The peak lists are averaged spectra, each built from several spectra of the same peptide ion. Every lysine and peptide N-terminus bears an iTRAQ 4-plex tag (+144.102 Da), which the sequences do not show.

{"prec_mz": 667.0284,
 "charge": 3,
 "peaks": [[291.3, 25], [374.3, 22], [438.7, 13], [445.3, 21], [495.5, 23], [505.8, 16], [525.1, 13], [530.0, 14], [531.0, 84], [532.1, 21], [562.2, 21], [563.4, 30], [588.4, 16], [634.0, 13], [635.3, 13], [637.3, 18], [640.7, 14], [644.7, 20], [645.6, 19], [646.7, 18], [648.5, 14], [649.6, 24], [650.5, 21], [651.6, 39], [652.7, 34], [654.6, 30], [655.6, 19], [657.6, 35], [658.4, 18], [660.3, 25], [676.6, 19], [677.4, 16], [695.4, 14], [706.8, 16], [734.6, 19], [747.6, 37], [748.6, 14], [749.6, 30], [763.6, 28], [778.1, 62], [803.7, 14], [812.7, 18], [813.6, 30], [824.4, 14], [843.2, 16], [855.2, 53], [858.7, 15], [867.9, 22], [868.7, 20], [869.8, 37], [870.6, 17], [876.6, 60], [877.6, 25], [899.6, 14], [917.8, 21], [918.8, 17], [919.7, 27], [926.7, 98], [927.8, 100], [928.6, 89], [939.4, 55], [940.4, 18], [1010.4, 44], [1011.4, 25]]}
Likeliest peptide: GNESYEDAIEALKK (secure)
Mods: only the fixed ones
Bonds covered: 12 of 13
Protein: Beta carbonic anhydrase 2, chloroplastic (BCA2, P42737)
Protein positions: 74-87
Organism: Arabidopsis thaliana
Order not shown by the fragments: N2-E3
Fragment annotation:
mz,ion
531.0,y7++
778.1,y11++
876.6,y5
939.4,b7
855.2,b13++
1010.4,b8
747.6,y4
563.4,y2
877.6,y5 iso1
291.3,y1
1011.4,b8 iso1
495.5,y6++
374.3,y4++
562.2,b9++ or y12+++
445.3,b3
734.6,y10++
676.6,y3
940.4,b7 iso1
505.8,b8++
588.4,y8++
695.4,b5
899.6,y13++
824.4,b6
748.6,y4 iso1

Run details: Organism: Arabidopsis thaliana. Fragmentation type: CID. MS2 resolution: low (0.5 m/z tolerance).